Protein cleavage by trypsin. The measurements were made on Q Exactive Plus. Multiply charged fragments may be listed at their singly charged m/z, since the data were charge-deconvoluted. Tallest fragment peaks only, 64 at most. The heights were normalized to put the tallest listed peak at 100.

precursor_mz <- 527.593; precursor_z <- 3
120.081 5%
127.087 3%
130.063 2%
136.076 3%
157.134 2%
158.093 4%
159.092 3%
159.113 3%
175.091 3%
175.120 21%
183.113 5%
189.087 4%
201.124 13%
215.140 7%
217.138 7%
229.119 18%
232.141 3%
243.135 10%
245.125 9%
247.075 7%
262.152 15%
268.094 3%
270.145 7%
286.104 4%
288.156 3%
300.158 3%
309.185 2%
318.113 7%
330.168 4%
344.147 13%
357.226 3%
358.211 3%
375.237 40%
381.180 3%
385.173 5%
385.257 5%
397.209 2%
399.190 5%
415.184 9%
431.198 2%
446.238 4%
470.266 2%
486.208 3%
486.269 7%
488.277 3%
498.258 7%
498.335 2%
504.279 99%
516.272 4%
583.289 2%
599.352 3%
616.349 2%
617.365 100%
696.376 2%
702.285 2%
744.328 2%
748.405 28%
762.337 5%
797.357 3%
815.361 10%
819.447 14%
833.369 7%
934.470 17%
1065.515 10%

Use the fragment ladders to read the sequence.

Since the precursor at m/z 527.593 has charge 3+, its neutral mass is 1579.757 Da.

y-ion ladder, read starting at the C-terminus, from H2O plus a proton (19.018):
y1 175.120: +156.102 = R
y2 262.152: +87.032 = S
y3 375.237: +113.085 = L/I
y4 504.279: +129.042 = E
y5 617.365: +113.086 = L/I
y6 748.405: +131.040 = M
y7 819.447: +71.042 = A
y8 934.470: +115.023 = D
y9 1065.515: +131.045 = M
Spacing between the final y ion and MH+: 515.25 = a stretch of undetermined residues

b ladder, starting at 1.007 for a proton, read from the N-terminus:
b2 229.119: +228.112 = a gap that may be D + L/I, or E + V, or M + P (this step gives no order)
b3 330.168: +101.049 = T
b5 516.272: +186.104 = a gap that may be S + V (this step gives no order)
b7 762.337: +246.065 = a gap that may be D + M (this step gives no order)
b8 833.369: +71.032 = A

These singly charged ions give only part of the sequence: <228.112>T<186.104>MDAMLELSR. I and L are not distinguished.

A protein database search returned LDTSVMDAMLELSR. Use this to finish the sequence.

The gap of 228.112 is LD, calculated 228.111.
The gap of 186.104 is SV, calculated 186.100.
Peptide mass: 1579.759 Da (calculated).

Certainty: 0.99
Explained peaks: 617.365 = y5, 504.279 = y4, 375.237 = y3, 748.405 = y6, 175.120 = y1, 229.119 = b2, 934.470 = y8, 262.152 = y2, 819.447 = y7, 201.124 = a2, 815.361 = b8-H2O, 243.135 = LE internal, 1065.515 = y9, 245.125 = y2-NH3, 270.145 = TSV-H2O internal, 833.369 = b8, 486.269 = y4-H2O, 318.113 = MDA internal, 247.075 = MD internal, 215.140 = LE-CO internal, 498.258 = b5-H2O, 762.337 = b7, 399.190 = b4-H2O, 330.168 = b3, 516.272 = b5, 158.093 = y1-NH3, 189.087 = TS internal, 358.211 = y3-NH3, 288.156 = TSV internal, 599.352 = y5-H2O, 488.277 = a5, 357.226 = y3-H2O, 309.185 = y5²⁺, 744.328 = b7-H2O, 431.198 = DAML internal